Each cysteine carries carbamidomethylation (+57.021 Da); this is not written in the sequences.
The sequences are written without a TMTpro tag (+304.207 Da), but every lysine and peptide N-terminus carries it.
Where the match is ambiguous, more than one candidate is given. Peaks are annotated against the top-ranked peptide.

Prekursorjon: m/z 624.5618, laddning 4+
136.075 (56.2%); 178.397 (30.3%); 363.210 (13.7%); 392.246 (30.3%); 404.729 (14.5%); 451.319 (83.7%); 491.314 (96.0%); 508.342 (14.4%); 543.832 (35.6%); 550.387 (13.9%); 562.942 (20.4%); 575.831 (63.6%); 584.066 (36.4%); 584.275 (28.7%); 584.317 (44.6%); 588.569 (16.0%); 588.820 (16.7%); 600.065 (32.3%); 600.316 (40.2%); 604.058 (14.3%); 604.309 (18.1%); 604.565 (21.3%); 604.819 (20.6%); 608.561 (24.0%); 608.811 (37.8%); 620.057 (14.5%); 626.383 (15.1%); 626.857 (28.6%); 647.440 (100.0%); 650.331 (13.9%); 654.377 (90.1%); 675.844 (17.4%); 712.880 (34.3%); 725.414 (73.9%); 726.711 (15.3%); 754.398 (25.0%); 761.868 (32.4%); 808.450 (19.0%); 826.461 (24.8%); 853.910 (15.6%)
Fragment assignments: 136.08: imm Y; 392.25: b1; 451.32: y1; 491.31: b2; 550.39: y2; 600.07: precursor-H3PO4⁴⁺; 600.32: precursor-H3PO4⁴⁺ isotope; 608.56: precursor-CH4SO⁴⁺; 608.81: precursor-CH4SO⁴⁺ isotope; 620.06: precursor-H2O⁴⁺; 626.38: a3; 626.86: y8-H3PO4²⁺; 647.44: y3; 654.38: b3; 675.84: y8²⁺; 712.88: y10-H3PO4²⁺; 725.41: b4; 761.87: y10²⁺; 808.45: b5-H2O; 826.46: b5
Best hit: SVYATM(ox)GDHENRS(ph)PVK (firm)
Modified residues: oxidation on M6 and phosphorylation on S13 | Error: +0.3 ppm | Share of listed intensity explained: 64% | Cleavages seen: 10 of 15 | From protein: Msx2-interacting protein (SPEN, Q96T58) | Position in protein: 1906-1921 | Neutral mass: 2494.218 Da | Residues whose order the peaks leave open: G7-D8, H9-S13

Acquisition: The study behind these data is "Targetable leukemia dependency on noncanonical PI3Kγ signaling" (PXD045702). Sample: Homo sapiens. Sample conditions: extract: phosphopeptide enrichment (Fe-NTA). Digestion protease: trypsin. MS2 spectra: HCD, acquired on Orbitrap Fusion Lumos.